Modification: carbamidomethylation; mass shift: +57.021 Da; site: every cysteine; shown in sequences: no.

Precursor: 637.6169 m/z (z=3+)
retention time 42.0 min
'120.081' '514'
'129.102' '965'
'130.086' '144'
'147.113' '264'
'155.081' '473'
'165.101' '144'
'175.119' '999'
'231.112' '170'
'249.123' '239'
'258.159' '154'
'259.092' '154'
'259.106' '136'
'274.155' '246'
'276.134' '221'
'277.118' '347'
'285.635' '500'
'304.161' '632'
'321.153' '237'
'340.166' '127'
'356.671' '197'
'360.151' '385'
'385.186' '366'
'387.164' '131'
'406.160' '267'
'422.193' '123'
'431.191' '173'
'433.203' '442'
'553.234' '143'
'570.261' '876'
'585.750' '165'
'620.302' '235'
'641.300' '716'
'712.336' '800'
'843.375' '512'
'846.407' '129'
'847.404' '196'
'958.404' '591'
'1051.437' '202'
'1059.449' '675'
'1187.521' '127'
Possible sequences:
1. (+43.01)-KFEEFQTDMAAHEER, probability 99%
Chemical formula: C81H119N23O29S
Monoisotopic mass: 1909.8265 Da
Error: +1.3 ppm
Share of listed intensity explained: 67%
Cleavages seen: 9 of 14
Source protein: Spectrin alpha chain, non-erythrocytic 1 (SPTAN1, Q13813)
Protein positions: 190-204
Taxon: Homo sapiens
Measured neutral mass: 1909.829 Da
Explained peaks: 175.119 = y1 +R, 304.161 = y2 +E, 433.203 = y3 +E, 570.261 = y4 +H, 285.635 = y4(2+), 641.300 = y5 +A, 321.153 = y5(2+), 712.336 = y6 +A, 356.671 = y6(2+), 843.375 = y7 +M, 422.193 = y7(2+), 958.404 = y8 +D, 1059.449 = y9 +T, 553.234 = y4-NH3, 277.118 = y4-NH3(2+), 585.750 = y10-NH3(2+), 431.191 = b3-NH3, 1051.437 = b8-NH3, 259.092 = int EE, 276.134 = int FQ, 406.160 = int FEE, 120.081 = imm F

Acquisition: The sample material stems from Homo sapiens. Recorded for this sample: clinical group: histologically normal; time: adult; material: monocytes; extract: basic reversed-phase peptide fractionation; method: basic reversed-phase fractionation, LTQ Orbitrap Elite; fraction: 25. Protein digestion was performed with trypsin. Fragmentation | HCD.